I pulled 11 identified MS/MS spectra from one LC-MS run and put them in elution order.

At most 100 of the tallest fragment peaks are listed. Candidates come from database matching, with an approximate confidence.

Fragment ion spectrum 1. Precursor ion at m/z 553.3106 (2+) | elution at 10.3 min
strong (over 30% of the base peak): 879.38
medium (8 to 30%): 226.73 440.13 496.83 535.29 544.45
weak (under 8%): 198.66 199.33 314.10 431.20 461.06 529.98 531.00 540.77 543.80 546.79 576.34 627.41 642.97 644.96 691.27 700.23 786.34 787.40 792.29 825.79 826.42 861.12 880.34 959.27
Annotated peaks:
461.06  y4
576.34  y5 +D
691.27  y6 +D
792.29  y7 +T
879.38  y8 +S
440.13  y8(2+)
496.83  y9(2+) +I
226.73  b2 +II
314.10  b3 +S
644.96  b6 +TDD
959.27  b9 +SKV
861.12  y8-H2O
544.45  precursor-H2O(2+)
880.34  y8 iso1
Match: IISTDDSKVK
Conf.: 99%

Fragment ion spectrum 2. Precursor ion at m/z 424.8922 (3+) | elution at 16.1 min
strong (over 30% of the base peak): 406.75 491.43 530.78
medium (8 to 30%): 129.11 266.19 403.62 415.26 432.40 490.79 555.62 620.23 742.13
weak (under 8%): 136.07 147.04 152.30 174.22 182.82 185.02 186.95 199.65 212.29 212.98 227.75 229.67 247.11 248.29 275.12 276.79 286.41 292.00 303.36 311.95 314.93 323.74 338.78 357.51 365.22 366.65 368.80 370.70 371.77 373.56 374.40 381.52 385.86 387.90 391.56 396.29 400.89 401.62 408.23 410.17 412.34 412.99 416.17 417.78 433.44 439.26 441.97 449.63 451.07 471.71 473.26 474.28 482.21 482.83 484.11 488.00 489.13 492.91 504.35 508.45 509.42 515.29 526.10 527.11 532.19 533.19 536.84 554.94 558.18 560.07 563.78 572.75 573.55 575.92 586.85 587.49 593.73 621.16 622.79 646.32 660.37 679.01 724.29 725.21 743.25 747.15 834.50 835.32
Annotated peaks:
432.40  y3 +ERK
266.19  y4(2+) +V
646.32  y5 +D
323.74  y5(2+)
417.78  y7(2+) +ST
491.43  y8(2+) +F
555.62  y9(2+) +K
292.00  b2 +YK
742.13  b6
371.77  b6(2+)
563.78  b9(2+) +VER
129.11  y1-H2O
415.26  y3-NH3
416.17  y3-NH3 iso1
433.44  y3 iso1
743.25  b6 iso1
Match: YKFSTDVERK
Conf.: 99%

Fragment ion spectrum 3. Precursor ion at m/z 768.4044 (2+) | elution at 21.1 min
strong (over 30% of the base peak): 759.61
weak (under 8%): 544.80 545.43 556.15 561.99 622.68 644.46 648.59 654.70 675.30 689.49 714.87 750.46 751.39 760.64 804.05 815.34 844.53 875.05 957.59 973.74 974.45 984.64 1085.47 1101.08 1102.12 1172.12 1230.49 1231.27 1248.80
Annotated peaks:
644.46  y6
957.59  y9 +IEA
1085.47  y10 +Q
675.30  b6-NH3
973.74  b9-H2O
759.61  precursor-H2O(2+)
Match: QQGHQIEAVGAELR
Conf.: 90%

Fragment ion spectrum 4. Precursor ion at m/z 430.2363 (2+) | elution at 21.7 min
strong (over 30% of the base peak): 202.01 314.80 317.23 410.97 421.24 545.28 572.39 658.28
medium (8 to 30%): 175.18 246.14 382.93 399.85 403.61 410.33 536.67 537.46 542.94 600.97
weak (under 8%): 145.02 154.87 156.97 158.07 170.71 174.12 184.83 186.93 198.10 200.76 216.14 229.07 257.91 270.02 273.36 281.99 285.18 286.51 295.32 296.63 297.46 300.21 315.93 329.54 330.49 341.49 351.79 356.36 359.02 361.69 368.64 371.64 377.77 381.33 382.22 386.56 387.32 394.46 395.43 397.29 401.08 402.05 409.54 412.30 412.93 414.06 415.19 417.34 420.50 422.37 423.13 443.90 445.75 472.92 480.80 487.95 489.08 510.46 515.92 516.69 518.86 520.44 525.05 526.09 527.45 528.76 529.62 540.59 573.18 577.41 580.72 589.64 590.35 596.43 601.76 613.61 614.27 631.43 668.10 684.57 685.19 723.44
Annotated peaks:
175.18  y1 +R
246.14  y2 +A
317.23  y3 +A
545.28  y5 +LD
658.28  y6 +L
202.01  b2 +SN
685.19  b7
158.07  y1-NH3
229.07  y2-NH3
300.21  y3-NH3
415.19  y4-NH3
410.33  b4-H2O
174.12  a2
421.24  precursor-H2O(2+)
Match: SNLLDAAR
Conf.: 99%

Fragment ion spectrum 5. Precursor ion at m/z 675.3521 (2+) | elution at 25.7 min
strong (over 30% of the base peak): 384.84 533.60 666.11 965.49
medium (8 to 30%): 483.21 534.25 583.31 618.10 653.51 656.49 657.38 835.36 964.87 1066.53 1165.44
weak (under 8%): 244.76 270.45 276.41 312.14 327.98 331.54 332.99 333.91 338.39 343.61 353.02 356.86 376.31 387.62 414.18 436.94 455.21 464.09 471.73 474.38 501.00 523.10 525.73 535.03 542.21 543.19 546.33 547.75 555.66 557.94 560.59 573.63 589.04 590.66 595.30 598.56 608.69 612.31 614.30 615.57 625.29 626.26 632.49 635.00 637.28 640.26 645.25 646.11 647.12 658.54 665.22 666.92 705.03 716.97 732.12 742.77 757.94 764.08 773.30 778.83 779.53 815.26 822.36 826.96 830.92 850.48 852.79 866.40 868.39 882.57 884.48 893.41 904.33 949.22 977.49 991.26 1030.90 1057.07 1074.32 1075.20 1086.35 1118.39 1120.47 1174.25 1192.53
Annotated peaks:
618.10  y6
868.39  y8 +YS
965.49  y9 +P
483.21  y9(2+)
1066.53  y10 +T
533.60  y10(2+)
1165.44  y11 +V
583.31  y11(2+)
384.84  b4
645.25  b6 +PY
1118.39  b11
464.09  b5-H2O
666.11  precursor-H2O(2+)
646.11  b6 iso1
Match: IAVTPYSPMASGR
Conf.: 98%

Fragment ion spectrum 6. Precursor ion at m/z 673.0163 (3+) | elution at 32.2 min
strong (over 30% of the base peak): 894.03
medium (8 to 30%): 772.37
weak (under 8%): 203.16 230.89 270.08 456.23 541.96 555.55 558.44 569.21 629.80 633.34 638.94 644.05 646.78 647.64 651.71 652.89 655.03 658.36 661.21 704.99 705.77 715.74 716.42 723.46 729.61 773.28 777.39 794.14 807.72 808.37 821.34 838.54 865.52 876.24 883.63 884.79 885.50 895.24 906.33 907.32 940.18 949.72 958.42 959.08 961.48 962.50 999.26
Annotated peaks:
658.36  y12(2+)
715.74  y13(2+) +D
772.37  y14(2+) +I
865.52  y16(2+) +DA
894.03  y17(2+) +G
958.42  y18(2+) +E
638.94  b13-H2O(2+)
203.16  a2
Match: TEGDAIDLSHALAYTSPKK
Conf.: 99%

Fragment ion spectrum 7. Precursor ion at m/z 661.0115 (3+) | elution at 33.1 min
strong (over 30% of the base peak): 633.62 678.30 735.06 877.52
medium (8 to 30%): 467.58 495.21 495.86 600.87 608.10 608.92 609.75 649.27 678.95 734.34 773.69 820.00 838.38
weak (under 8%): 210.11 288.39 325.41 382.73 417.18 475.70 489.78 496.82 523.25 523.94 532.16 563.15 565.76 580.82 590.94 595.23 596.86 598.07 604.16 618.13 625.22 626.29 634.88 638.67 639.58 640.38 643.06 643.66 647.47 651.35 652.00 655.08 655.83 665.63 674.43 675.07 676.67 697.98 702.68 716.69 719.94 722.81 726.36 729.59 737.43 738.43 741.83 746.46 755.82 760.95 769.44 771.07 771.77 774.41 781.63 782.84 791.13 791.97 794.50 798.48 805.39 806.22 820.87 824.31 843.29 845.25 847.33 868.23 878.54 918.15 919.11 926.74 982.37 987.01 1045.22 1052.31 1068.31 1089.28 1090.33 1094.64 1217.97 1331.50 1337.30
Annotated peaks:
288.39  y2 +LR
633.62  y5 +TDE
746.46  y6 +I
495.21  y8(2+) +NK
596.86  y10(2+) +M[+15.9949]G
678.30  y11(2+) +Y
735.06  y12(2+) +I
820.00  y14(2+) +GI
877.52  y15(2+) +D
729.59  y6-NH3
838.38  b15-H2O(2+)
Match: QVDGIIYM[+15.9949]GNKITDELR
Conf.: 99%

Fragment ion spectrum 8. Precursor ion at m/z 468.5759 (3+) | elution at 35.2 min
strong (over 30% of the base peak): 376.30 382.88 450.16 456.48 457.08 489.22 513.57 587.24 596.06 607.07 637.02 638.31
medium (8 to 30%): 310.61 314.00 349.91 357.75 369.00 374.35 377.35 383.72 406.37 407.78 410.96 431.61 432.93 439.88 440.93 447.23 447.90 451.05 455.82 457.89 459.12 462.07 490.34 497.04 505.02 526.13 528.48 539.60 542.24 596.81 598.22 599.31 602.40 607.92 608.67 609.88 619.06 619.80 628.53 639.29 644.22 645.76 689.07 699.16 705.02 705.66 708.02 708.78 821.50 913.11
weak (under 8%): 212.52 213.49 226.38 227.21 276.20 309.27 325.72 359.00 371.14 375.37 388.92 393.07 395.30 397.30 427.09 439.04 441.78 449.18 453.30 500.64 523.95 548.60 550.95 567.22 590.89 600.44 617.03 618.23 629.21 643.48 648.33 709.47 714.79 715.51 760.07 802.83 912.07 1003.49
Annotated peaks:
542.24  y4
388.92  y6(2+) +AY
596.06  y11(2+)
628.53  b7
276.20  y2-H2O
Match: VLIGGGMAYTFM[+15.9949]K
Conf.: 98%

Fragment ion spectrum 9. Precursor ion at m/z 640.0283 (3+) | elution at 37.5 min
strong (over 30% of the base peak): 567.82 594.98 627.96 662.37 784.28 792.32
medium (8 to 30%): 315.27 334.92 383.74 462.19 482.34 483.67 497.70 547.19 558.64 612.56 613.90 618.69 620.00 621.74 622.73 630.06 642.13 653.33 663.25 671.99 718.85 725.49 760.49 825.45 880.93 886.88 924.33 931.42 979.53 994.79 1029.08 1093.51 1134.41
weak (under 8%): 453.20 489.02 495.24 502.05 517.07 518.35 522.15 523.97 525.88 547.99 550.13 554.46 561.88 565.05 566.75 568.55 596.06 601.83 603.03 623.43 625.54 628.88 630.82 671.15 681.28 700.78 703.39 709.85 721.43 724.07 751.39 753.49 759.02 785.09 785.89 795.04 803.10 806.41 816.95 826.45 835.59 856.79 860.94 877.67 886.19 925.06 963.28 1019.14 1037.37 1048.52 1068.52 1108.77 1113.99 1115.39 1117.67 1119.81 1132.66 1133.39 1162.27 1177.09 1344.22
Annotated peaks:
334.92  y3 +STK
594.98  y5 +LM[+15.9949]
724.07  y6 +E
825.45  y7 +T
924.33  y8 +V
1037.37  y9 +I
1134.41  y10 +P
567.82  y10(2+)
703.39  y13(2+) +TGL
671.15  b7
784.28  b8 +L
497.70  b10(2+) +PI
1093.51  b11 +V
547.19  b11(2+)
662.37  b13(2+) +TE
718.85  b14(2+) +L
792.32  b15(2+) +M[+15.9949]
886.88  b17(2+) +ST
558.64  y10-H2O(2+)
596.06  y5 iso1
785.09  b8 iso1
826.45  y7 iso1
Match: LAKEATGLPIVTELM[+15.9949]STK
Conf.: 99%

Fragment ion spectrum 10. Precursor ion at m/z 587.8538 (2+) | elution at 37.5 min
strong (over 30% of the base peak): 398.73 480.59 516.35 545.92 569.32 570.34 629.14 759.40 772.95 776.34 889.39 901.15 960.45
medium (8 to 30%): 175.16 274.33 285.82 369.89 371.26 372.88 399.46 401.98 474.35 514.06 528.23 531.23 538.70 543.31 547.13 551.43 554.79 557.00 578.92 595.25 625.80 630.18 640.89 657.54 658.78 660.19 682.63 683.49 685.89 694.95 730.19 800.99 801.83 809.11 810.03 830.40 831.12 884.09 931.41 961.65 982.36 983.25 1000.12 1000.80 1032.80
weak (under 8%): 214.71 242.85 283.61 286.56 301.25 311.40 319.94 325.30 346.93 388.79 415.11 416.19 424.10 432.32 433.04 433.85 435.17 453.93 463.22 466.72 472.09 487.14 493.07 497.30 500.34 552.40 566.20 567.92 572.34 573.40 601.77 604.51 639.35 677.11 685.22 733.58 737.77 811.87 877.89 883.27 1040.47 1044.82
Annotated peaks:
401.98  y3 +QVR
516.35  y4 +N
629.14  y5 +I
776.34  y6 +F
889.39  y7 +I
960.45  y8 +A
480.59  y8(2+)
285.82  b3 +TIA
545.92  b5 +IF
901.15  b8 +INQ
883.27  b8-H2O
982.36  b9-H2O
578.92  precursor-H2O(2+)
630.18  y5 iso1
983.25  b9-H2O iso1
Match: TIAIFINQVR
Conf.: 99%

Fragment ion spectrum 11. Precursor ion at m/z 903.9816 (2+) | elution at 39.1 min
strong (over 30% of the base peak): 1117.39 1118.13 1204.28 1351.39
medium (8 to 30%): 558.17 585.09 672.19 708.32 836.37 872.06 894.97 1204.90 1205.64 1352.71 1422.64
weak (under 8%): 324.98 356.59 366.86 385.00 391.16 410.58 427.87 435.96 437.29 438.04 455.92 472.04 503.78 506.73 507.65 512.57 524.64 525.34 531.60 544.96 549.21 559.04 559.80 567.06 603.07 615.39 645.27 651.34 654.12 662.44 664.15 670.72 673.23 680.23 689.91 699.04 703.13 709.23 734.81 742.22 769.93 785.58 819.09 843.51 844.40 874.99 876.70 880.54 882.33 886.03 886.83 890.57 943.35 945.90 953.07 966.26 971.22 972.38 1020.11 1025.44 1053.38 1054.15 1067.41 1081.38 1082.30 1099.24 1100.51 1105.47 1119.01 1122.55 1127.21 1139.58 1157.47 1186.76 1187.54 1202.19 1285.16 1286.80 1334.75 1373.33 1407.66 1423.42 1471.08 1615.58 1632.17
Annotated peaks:
391.16  y3 +TDR
708.32  y6 +GM[+15.9949]L
836.37  y7 +Q
1117.39  y10 +PLA
1204.28  y11 +S
1351.39  y12 +F
1422.64  y13 +A
1100.51  y10-NH3
1187.54  y11-NH3
585.09  b6-H2O
672.19  b7-H2O
882.33  b9-H2O
894.97  precursor-H2O(2+)
673.23  b7-H2O iso1
709.23  y6 iso1
Match: LGTIAFSPLAQGM[+15.9949]LTDR
Conf.: 99%

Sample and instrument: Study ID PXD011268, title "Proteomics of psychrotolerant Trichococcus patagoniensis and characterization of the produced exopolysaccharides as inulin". The biological source of the sample is Trichococcus patagoniensis. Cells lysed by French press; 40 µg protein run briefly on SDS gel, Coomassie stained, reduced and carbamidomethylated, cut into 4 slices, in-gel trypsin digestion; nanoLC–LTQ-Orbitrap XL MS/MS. Experimental condition: strain: DSM 18806T; material: cells; treatment: growth at 0 °C; extract: French press lysate, in-gel tryptic digest; fraction: gel slice c. Proteolytic enzyme: trypsin. The data were collected using CID fragmentation. The fragment scans are low resolution (about ±0.5 m/z).